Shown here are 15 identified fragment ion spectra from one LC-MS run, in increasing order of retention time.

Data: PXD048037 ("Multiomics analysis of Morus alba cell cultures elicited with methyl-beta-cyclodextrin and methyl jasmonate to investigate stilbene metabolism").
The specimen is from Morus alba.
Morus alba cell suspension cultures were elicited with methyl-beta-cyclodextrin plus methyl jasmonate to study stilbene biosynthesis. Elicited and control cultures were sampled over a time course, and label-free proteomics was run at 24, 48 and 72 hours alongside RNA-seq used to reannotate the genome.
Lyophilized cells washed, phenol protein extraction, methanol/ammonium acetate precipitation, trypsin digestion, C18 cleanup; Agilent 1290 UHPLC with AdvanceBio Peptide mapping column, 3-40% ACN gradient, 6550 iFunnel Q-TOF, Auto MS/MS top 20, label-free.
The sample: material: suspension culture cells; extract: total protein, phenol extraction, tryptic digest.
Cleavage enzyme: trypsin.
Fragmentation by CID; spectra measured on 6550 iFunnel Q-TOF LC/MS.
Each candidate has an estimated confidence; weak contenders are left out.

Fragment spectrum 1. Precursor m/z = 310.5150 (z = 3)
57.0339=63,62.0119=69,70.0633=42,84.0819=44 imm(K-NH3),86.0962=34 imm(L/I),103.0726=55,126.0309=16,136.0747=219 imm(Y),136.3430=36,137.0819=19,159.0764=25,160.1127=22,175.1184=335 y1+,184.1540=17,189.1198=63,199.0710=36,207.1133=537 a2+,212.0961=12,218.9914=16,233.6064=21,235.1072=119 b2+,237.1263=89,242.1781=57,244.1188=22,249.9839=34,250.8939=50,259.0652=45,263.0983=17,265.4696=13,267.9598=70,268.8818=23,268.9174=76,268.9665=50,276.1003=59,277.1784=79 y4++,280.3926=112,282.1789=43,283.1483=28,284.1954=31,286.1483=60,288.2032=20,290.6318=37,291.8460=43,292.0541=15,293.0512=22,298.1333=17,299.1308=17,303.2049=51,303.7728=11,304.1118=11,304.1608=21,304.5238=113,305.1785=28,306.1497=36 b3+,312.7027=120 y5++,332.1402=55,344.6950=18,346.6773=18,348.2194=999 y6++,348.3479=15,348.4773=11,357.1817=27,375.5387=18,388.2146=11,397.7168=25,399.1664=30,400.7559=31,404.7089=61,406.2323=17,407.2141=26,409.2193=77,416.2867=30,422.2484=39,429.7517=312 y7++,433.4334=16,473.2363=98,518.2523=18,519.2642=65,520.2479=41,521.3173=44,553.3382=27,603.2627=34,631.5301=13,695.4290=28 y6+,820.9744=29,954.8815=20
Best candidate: AYAAHLKR (98%)
Error: -1.2 ppm
From protein: 40S ribosomal protein S19-1 (L484_021008, W9QIN8)
Order not shown by the fragments: H5-K7

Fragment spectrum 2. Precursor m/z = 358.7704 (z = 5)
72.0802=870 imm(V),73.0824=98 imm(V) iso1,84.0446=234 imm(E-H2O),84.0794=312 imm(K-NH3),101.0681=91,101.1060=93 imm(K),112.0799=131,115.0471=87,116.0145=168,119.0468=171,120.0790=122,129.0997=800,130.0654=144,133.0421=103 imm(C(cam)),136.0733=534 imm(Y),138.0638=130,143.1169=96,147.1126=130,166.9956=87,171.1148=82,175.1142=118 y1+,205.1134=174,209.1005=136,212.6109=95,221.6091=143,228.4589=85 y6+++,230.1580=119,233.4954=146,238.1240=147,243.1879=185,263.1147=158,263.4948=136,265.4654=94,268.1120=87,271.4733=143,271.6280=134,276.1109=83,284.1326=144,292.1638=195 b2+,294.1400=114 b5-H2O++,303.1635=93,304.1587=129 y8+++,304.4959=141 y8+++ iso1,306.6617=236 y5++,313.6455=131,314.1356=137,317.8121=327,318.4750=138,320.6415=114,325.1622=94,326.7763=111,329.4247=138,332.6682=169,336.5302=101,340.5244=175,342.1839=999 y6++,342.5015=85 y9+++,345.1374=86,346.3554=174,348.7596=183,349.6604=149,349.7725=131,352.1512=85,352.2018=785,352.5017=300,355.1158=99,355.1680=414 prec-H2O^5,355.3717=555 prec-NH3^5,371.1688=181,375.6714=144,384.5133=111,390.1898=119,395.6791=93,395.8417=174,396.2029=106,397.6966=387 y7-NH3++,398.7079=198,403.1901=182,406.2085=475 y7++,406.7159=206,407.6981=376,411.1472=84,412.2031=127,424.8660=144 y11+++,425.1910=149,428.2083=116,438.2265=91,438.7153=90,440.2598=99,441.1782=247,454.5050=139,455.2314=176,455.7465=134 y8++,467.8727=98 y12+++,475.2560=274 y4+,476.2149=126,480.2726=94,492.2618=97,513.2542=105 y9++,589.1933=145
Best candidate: YKPESC[+57.0215]DVQAHKGDR (98%)
Error: -3.2 ppm
From protein: peptidylprolyl isomerase (L484_015820, W9RP68)
Order not shown by the fragments: Y1-K2, S5-C6, K12-D14

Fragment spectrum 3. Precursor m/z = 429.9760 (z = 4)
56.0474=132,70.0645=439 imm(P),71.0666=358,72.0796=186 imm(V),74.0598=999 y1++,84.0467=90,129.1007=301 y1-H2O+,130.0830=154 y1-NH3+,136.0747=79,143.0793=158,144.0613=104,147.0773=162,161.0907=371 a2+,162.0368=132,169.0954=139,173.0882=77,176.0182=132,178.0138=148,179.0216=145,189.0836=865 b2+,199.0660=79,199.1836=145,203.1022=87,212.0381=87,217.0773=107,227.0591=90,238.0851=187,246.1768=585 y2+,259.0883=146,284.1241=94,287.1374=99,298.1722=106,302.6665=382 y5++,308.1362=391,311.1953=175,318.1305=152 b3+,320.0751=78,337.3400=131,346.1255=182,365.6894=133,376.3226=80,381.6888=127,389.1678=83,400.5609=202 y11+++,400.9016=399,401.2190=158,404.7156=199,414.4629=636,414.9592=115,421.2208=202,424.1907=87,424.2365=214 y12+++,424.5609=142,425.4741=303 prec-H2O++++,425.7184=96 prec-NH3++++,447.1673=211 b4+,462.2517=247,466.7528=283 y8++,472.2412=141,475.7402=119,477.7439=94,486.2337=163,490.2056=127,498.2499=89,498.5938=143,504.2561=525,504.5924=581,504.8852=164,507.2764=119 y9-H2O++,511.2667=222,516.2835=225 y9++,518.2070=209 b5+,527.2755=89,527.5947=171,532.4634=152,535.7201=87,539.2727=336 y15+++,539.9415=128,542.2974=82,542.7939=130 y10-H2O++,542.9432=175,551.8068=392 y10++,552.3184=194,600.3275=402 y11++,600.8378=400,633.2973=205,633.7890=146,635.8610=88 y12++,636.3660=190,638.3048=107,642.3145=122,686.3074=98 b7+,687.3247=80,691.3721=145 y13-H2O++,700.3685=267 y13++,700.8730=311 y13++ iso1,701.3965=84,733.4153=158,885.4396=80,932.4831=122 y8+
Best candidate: TSEEAPAVAKEDKDVK (90%)
Error: +10.0 ppm
From protein: Ran-binding protein 1-b-like protein (L484_007590, W9RUR3)
Order not shown by the fragments: A9-E11, D12-D14

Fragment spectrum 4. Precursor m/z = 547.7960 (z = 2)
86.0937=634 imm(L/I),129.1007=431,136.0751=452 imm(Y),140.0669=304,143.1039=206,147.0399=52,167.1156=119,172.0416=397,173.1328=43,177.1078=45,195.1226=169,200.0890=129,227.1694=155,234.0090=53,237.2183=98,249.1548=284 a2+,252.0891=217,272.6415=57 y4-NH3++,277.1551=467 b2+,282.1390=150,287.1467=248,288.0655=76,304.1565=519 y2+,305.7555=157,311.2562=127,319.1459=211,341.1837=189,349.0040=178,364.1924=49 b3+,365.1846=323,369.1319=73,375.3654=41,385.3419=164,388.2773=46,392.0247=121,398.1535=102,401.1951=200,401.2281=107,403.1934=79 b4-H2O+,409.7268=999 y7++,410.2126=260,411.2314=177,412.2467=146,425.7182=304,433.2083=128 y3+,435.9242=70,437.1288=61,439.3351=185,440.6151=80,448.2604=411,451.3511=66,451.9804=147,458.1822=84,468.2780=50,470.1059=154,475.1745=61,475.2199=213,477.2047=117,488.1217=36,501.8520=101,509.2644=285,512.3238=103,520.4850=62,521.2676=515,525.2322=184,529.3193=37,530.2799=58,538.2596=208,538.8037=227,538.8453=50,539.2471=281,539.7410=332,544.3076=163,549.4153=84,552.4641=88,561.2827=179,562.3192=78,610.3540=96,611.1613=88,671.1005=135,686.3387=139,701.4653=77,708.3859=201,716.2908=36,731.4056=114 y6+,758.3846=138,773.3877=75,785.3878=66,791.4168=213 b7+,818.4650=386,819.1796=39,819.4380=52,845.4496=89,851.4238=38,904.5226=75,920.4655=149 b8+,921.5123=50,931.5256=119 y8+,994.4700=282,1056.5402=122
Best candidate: YLSGLKEER (95%)
Error: +0.6 ppm
From protein: 6-phosphogluconate dehydrogenase, decarboxylating (L484_012090, W9S0V2)
Order not shown by the fragments: G4-K6

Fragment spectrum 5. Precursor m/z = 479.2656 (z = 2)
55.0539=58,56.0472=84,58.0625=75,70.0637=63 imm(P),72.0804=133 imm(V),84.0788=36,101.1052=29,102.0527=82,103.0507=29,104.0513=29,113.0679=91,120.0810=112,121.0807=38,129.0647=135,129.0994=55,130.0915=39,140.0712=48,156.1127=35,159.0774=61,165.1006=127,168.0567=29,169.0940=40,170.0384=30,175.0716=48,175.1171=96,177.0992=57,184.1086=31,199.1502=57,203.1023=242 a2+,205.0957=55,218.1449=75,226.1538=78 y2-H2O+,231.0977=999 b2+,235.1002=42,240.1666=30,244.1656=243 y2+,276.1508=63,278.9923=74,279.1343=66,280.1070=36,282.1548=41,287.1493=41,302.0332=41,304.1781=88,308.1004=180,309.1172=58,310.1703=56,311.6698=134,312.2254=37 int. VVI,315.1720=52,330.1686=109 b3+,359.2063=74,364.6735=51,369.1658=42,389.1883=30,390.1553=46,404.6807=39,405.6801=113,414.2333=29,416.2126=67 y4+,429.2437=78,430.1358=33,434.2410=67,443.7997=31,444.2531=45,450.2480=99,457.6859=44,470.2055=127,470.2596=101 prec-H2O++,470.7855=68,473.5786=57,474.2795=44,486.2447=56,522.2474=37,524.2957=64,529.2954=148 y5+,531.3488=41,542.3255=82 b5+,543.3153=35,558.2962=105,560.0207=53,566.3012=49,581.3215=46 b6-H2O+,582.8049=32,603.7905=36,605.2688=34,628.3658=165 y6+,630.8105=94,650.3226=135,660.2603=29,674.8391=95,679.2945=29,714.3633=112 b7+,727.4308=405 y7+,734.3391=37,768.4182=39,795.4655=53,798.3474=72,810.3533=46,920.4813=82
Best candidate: TEVVIGDPK (99%)
Error: -1.3 ppm
From protein: Universal stress protein A-like protein (L484_007710, W9SLX9)
Order not shown by the fragments: T1-E2, G6-D7, P8-K9

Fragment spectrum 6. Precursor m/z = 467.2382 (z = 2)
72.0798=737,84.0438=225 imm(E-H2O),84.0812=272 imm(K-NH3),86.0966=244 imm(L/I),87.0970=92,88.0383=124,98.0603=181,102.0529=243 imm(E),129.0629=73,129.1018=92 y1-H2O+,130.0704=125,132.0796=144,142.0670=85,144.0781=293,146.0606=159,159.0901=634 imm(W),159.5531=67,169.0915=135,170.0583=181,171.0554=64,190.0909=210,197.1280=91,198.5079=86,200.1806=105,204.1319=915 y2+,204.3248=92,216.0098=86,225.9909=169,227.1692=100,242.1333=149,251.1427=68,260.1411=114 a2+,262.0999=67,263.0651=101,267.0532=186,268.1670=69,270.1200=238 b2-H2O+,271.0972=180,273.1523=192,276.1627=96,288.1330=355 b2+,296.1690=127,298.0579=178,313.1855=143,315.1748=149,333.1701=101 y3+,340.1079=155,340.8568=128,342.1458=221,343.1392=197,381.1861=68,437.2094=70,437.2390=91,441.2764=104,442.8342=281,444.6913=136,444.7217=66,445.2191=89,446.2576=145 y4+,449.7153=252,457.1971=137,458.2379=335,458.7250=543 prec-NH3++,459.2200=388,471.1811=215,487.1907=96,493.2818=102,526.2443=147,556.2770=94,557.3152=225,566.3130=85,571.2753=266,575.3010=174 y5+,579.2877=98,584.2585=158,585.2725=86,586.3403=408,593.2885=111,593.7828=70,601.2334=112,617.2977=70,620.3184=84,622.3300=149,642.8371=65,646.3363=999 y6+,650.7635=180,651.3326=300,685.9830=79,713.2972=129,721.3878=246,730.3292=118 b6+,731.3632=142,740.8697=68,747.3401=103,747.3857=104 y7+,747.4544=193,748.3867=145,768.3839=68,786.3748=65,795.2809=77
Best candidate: WTAEIEGK (98%)
Error: +1.6 ppm
From protein: BAG family molecular chaperone regulator 7 (L484_003384, W9S1M7)
Order not shown by the fragments: G7-K8

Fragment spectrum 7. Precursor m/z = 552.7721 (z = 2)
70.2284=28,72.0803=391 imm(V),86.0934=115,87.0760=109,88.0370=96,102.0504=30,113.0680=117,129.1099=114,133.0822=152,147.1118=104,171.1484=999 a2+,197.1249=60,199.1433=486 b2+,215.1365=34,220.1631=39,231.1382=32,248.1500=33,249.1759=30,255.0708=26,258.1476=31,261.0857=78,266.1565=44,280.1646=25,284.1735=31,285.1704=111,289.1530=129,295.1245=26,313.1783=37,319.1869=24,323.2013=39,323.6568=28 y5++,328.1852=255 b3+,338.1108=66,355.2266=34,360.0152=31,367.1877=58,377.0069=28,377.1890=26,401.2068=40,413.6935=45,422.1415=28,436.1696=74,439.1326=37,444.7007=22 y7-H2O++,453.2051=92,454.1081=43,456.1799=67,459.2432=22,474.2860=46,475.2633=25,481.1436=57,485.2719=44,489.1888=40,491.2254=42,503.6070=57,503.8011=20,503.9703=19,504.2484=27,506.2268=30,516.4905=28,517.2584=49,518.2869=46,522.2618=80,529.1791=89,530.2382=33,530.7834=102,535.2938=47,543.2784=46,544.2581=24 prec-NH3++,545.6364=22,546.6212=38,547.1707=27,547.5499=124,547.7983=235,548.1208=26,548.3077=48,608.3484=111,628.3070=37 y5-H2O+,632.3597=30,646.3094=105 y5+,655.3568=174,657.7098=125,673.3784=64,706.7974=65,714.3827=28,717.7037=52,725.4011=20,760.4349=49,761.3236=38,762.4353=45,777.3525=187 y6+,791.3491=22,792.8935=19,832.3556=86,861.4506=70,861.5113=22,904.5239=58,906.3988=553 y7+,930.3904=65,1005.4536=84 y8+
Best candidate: VVEMEDINR (90%)
Error: +1.4 ppm
From protein: RuvB-like helicase (L484_013017, W9RVL3)
Order not shown by the fragments: E5-R9

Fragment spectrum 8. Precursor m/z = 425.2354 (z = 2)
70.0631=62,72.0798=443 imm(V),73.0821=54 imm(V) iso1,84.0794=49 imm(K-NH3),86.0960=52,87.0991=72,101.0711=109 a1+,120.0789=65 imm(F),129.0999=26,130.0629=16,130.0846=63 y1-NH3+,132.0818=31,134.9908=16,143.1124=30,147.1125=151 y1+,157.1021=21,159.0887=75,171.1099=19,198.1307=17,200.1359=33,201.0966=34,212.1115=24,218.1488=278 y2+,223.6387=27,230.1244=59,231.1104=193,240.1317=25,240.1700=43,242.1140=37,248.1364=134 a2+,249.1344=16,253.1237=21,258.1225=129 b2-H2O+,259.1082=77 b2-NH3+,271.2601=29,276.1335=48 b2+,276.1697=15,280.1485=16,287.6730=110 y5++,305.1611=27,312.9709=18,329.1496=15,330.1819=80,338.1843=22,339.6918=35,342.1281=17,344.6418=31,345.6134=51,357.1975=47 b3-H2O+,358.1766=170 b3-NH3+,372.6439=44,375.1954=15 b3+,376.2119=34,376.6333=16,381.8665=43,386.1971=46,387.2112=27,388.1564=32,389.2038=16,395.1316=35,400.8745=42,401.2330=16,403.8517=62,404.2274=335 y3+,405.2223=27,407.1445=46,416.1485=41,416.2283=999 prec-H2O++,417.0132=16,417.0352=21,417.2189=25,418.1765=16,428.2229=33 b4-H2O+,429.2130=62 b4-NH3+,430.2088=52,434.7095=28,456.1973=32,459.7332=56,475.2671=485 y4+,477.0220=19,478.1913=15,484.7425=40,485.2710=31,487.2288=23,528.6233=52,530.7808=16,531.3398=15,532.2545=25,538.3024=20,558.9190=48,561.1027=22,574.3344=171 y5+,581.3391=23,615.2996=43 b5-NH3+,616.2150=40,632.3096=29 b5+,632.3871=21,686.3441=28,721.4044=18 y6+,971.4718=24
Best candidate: QFVAWAK (99%)
Error: +2.1 ppm
From protein: Translationally-controlled tumor protein homolog (L484_023512, W9RVE9)
Order not shown by the fragments: none

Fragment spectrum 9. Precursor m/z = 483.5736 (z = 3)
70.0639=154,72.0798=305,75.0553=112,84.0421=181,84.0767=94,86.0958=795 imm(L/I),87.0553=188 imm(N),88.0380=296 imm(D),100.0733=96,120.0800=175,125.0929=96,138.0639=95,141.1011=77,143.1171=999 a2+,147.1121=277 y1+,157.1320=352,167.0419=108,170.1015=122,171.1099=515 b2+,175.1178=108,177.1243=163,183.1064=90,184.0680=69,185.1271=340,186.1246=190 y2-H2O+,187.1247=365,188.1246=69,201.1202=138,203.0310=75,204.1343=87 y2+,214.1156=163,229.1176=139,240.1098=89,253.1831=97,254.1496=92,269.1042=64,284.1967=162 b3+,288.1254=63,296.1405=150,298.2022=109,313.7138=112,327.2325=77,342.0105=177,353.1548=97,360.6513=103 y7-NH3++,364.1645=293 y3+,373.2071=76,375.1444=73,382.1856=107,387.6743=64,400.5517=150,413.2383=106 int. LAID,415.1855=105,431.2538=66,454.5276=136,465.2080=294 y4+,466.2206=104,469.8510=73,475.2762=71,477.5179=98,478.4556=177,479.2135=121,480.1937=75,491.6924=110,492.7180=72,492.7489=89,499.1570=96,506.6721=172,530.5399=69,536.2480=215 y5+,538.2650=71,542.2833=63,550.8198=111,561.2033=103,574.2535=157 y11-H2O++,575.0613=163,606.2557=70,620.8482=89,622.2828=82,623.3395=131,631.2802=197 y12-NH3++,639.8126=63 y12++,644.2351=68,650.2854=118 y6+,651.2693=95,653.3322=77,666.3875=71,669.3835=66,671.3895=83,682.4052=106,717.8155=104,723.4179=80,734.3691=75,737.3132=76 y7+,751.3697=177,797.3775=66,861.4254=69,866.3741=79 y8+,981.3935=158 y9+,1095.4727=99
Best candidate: GILAIDESNATC[+57.0215]GK (99%)
Error: +0.9 ppm
From protein: Fructose-bisphosphate aldolase (L484_025843, W9R2N5)
Order not shown by the fragments: G1-I2, A4-I5

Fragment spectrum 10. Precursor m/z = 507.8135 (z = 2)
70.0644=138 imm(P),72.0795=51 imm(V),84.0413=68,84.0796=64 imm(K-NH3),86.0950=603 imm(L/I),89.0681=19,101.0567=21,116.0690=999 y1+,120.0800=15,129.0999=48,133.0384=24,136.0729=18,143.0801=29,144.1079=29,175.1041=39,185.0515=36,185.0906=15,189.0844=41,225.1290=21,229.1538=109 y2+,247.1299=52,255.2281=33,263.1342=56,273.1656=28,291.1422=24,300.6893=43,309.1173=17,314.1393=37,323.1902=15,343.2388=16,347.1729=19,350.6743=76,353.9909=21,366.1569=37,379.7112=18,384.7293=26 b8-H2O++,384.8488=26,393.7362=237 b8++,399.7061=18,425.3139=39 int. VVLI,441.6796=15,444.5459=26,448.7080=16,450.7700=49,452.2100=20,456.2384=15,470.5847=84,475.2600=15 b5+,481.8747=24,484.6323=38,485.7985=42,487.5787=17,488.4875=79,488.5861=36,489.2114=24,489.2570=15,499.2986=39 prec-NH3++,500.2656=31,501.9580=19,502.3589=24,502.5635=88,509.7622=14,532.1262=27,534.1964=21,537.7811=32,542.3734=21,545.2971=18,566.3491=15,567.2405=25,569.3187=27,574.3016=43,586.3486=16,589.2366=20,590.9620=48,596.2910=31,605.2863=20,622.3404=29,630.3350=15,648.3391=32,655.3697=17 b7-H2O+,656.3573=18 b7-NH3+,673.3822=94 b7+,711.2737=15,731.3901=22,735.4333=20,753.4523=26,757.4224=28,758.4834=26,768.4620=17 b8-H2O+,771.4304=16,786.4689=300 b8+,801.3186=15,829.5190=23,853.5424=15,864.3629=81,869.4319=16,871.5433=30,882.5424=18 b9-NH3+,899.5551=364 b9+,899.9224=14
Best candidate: KTTGSVVLIP (85%); or other (15%)
Error: +0.3 ppm
Order not shown by the fragments: K1-S5

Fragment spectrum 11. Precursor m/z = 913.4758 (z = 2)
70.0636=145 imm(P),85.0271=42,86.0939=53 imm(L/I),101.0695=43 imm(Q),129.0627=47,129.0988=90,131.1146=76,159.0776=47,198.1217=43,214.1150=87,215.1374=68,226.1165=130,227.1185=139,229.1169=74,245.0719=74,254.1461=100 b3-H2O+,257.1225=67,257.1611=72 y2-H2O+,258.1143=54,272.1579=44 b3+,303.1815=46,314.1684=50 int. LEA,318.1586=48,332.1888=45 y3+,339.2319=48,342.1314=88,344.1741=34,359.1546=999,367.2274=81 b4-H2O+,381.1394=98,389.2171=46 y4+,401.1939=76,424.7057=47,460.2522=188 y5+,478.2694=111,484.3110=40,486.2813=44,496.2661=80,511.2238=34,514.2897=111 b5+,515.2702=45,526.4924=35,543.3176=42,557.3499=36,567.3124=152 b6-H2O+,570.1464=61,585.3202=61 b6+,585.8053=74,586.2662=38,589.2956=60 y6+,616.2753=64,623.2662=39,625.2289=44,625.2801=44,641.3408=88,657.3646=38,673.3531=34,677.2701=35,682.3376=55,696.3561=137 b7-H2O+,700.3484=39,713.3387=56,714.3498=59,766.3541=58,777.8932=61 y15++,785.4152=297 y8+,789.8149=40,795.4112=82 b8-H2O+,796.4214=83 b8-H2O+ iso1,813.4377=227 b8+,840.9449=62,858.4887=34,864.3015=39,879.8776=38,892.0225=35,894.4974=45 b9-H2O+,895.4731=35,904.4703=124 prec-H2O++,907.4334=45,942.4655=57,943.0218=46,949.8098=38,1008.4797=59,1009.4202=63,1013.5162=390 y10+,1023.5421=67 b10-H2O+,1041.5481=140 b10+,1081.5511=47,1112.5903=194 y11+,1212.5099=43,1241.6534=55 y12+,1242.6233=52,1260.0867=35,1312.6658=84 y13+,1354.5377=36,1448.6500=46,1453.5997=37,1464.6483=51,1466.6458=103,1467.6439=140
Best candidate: LGTLEAEVVEPVEAGGQK (90%)
Error: -5.4 ppm
From protein: Heat shock protein 90 (L484_020019, W9SBQ7)
Order not shown by the fragments: L1-T3, L4-E5, V9-E10, P11-V12, G16-K18

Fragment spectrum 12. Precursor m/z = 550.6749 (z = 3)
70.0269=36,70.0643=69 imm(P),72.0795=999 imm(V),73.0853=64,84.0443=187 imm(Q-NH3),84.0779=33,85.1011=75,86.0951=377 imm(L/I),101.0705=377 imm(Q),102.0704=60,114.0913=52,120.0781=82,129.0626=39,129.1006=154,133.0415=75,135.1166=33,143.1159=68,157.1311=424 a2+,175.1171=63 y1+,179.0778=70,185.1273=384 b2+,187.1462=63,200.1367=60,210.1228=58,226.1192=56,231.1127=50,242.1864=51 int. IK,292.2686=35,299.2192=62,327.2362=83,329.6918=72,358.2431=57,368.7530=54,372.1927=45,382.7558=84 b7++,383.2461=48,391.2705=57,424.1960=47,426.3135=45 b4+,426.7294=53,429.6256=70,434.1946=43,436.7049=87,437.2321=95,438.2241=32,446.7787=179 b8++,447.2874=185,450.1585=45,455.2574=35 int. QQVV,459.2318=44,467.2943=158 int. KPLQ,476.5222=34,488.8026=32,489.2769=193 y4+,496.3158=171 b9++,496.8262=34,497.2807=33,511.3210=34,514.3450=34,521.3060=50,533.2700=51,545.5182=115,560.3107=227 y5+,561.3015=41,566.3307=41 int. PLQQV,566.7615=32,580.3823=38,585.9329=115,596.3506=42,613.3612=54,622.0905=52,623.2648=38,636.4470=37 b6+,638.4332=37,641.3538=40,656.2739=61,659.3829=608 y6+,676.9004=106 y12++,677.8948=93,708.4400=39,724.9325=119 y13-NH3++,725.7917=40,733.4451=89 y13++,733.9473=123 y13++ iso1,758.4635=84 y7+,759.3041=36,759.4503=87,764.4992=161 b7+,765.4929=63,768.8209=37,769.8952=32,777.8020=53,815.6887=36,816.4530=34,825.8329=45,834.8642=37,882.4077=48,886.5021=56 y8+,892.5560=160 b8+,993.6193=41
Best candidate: ALIKPLQQVVANSLR (99%)
Error: +2.4 ppm
From protein: ACT domain-containing protein ACR (L484_001356, W9SNX2)
Order not shown by the fragments: A1-L2, P5-L6, N12-L14

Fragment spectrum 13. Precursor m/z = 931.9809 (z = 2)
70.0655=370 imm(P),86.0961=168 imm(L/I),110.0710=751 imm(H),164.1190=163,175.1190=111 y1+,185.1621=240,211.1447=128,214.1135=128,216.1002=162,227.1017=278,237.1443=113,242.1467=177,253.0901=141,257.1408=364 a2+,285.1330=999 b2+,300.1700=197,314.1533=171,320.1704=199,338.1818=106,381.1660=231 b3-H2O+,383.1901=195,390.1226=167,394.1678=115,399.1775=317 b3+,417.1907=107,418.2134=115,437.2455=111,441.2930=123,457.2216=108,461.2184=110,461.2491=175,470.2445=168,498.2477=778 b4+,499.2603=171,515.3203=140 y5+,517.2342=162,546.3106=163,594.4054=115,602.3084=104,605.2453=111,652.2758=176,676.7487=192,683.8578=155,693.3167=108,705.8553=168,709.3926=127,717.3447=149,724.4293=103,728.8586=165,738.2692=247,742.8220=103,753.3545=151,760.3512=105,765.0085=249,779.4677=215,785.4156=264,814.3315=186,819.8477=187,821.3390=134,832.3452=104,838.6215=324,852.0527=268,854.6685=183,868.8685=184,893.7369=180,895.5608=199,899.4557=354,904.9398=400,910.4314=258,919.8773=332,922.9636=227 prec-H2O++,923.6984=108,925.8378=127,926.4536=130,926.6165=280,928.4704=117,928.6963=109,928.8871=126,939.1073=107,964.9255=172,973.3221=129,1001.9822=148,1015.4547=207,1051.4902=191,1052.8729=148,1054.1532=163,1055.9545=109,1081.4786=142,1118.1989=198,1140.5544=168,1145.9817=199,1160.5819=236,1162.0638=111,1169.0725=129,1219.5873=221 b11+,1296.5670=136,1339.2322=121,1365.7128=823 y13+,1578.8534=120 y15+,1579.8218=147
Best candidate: HFNVPFGSYAVELVAGR (90%)
Error: -0.1 ppm
From protein: DUF642 domain-containing protein (L484_003208, W9RT32)
Order not shown by the fragments: H1-F2, P5-V11, L13-G16

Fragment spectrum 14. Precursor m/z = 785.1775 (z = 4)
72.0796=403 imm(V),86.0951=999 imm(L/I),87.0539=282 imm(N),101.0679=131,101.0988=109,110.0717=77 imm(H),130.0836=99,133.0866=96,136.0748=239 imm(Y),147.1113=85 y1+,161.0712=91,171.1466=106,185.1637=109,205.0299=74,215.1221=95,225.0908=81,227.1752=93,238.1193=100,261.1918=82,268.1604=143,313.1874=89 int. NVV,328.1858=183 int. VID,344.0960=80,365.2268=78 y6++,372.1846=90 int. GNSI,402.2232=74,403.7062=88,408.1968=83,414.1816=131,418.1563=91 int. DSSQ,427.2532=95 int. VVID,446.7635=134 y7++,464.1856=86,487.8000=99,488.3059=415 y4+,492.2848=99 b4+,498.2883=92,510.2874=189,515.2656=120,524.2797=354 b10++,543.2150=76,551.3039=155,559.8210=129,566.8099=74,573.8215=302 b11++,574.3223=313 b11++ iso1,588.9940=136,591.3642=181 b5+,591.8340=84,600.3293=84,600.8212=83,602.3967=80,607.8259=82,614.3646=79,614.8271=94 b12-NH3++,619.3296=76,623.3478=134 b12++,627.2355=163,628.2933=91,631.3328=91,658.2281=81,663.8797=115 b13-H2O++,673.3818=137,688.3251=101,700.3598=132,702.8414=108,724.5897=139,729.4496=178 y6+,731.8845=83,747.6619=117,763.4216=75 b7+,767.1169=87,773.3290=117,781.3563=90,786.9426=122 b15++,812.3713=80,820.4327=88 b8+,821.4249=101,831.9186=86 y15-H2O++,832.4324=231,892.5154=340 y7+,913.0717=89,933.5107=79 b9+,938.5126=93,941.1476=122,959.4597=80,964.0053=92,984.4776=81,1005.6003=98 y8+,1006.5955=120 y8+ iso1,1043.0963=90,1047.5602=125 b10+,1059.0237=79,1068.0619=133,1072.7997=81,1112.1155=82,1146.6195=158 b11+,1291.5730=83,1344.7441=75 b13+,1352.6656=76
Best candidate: LQHLVGDGINVVVIDSSQGNSIYQIDLIK (99%)
Error: +1.3 ppm
From protein: Inosine-5'-monophosphate dehydrogenase (L484_019247, W9RD41)
Order not shown by the fragments: L1-L4, G6-D7, I14-D15, S16-S21, Q24-I25, D26-I28

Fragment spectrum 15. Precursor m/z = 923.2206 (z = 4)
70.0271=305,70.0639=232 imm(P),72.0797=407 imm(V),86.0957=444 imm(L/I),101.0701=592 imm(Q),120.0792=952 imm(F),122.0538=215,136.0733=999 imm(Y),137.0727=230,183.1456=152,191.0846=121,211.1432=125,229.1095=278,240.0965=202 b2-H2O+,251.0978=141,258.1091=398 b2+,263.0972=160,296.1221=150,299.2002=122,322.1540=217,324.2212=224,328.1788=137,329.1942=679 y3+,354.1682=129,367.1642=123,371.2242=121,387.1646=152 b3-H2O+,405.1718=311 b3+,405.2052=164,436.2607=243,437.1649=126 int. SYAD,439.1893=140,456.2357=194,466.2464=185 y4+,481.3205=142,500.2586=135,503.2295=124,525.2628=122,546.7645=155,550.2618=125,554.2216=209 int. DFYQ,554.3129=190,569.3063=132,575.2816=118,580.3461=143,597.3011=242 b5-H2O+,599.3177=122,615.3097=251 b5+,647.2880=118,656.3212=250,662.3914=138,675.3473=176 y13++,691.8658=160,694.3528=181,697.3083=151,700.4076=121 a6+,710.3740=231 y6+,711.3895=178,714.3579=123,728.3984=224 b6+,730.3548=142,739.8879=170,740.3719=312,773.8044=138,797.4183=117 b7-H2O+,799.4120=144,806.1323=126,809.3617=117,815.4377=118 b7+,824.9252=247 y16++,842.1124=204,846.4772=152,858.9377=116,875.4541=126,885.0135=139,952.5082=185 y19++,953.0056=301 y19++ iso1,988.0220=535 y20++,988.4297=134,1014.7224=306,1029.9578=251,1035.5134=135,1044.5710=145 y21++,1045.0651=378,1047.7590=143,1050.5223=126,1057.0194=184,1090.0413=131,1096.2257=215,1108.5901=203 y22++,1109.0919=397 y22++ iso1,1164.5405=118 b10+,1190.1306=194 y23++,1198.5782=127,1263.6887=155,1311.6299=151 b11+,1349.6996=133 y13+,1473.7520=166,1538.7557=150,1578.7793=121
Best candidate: EQFPIISYADFYQLAGVVAVEVTGGPEVPFHPGR (90%)
Error: -0.9 ppm
From protein: L-ascorbate peroxidase (APX, A0A2P1EDR3)
Order not shown by the fragments: E1-Q2, P4-I5, Y8-D10, G16-V18, A19-E21, V22-V28, P29-F30, P32-R34